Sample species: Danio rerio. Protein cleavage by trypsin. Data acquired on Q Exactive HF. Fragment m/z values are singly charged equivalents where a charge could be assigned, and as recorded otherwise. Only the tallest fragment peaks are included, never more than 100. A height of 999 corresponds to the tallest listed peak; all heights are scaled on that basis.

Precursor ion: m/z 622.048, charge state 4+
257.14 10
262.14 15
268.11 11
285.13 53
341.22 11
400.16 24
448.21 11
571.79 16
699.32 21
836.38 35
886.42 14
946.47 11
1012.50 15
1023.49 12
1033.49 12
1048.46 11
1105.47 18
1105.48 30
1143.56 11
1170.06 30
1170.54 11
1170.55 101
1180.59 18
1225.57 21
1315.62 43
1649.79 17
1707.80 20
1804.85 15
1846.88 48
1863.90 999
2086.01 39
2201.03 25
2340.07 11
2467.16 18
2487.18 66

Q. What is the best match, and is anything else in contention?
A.
  FHDHRPGSVHPLGPDHGGHWDK (confidence 99%)

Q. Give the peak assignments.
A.
ion	m/z
y(2)	262.14
y(3)	448.21
y(6)	699.32
y(7)	836.38
y(9)	1048.46
y(10)	1105.48
y(12)	1315.62
y(19)	2086.01
y(20)	2201.03
b(2)	285.13
b(3)	400.16
b(9)	1033.49
b(10)	1170.55
b(15)	1649.79
a(2)	257.14

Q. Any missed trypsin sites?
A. Missed sites: 0.